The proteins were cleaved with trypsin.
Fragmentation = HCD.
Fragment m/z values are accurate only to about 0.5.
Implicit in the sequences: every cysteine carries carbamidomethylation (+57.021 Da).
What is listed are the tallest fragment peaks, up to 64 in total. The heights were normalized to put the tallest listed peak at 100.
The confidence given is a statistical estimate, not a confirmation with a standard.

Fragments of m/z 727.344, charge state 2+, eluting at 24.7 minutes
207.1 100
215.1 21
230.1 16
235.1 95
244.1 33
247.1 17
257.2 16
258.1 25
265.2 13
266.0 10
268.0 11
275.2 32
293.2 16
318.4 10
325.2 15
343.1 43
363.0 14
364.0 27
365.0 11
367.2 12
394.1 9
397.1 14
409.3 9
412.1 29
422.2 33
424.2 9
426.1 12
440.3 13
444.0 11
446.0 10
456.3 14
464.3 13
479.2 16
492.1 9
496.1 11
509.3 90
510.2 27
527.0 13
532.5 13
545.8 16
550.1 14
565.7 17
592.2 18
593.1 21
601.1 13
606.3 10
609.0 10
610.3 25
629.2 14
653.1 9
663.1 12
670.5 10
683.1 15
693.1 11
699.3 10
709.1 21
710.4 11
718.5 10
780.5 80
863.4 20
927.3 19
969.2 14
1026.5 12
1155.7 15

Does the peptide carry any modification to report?
Yep: oxidation on M5.

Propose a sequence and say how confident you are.
#1 AYEYM(+15.99)GLTPHQK: confident

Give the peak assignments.
  207.1 a2
  235.1 b2
  257.2 y2-H2O
  258.1 y2-NH3
  275.2 y2
  364.0 b3
  394.1 y3-H2O
  412.1 y3
  464.3 y8 2+
  509.3 y4
  510.2 y4 M+1
  545.8 y9 2+
  592.2 y5-H2O
  610.3 y5
  718.5 precursor-H2O 2+
  780.5 y7
  927.3 b8-H2O or y8